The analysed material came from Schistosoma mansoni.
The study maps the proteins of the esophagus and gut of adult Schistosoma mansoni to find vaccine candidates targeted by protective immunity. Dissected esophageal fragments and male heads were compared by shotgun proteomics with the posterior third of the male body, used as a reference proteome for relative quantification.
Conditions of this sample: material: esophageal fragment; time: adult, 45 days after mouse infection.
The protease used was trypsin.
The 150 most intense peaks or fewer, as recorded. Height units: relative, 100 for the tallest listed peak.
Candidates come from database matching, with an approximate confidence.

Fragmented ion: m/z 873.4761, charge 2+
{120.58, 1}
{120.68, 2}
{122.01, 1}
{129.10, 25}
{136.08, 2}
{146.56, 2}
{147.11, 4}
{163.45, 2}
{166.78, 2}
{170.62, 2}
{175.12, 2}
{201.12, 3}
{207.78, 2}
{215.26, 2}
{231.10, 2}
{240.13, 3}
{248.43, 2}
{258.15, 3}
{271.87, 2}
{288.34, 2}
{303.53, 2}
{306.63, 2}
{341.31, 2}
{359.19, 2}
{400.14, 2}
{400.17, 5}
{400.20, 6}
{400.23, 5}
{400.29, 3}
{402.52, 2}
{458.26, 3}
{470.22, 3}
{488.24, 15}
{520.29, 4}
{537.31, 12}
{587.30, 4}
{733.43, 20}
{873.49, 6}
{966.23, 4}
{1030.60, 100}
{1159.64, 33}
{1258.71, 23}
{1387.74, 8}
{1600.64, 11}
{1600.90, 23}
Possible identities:
  TEKEVEPSLPVPPAPR, 99%
Formula: C78H128N20O25
Calculated mass: 1744.9359 Da
Matched intensity: 65%
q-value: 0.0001
From protein: LLGL domain-containing protein (A0A5K4FD99)
Location: 333-348
Order not shown by the fragments: T1-E2, P7-L9, P10-V11, P12-P15
Peaks accounted for:
1030.60,y10
1159.64,y11
1258.71,y12
733.43,y7
488.24,b4
537.31,y5
1387.74,y13
520.29,y5-NH3
587.30,b5
240.13,internal EK-H2O
470.22,b4-H2O
258.15,internal EK
201.12,internal SL
231.10,b2
175.12,y1
359.19,b3